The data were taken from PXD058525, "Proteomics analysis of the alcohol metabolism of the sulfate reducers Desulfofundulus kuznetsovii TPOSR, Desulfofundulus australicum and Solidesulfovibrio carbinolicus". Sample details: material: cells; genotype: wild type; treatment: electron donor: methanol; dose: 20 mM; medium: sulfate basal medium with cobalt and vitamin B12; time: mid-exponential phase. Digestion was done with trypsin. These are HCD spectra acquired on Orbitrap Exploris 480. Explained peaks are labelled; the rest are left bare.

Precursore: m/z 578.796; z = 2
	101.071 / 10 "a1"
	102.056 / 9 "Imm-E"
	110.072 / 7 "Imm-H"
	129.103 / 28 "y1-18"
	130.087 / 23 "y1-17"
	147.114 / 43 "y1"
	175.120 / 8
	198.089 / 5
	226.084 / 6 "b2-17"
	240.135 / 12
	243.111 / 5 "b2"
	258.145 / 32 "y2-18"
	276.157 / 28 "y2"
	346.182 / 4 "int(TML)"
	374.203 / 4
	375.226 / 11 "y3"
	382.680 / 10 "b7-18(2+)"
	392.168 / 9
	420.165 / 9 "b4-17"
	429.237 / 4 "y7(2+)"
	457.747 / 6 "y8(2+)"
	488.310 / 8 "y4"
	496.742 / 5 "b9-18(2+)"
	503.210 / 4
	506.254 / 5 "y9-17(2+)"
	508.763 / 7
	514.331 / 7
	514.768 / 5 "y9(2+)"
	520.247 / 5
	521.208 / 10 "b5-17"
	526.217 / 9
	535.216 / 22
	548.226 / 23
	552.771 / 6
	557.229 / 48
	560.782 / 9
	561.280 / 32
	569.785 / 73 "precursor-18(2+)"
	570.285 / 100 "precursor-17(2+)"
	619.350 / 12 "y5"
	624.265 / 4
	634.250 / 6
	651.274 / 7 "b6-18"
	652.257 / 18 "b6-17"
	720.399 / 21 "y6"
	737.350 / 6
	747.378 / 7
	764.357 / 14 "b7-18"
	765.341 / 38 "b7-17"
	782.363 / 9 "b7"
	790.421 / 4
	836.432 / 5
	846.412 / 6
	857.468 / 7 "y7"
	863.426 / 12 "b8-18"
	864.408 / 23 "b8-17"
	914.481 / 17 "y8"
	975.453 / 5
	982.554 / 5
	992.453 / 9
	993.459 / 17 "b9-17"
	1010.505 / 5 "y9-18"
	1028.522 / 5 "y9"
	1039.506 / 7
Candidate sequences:
* QNGHTMLVEK [0.99]
Modifications: none; Theoretical neutral mass: 1155.5706 Da; Bonds covered: 9 of 9; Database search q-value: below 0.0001; Source protein: Alanine dehydrogenase (ald, A0A4P6HQC8); Location: 28-37; Precursor neutral mass: 1155.577 Da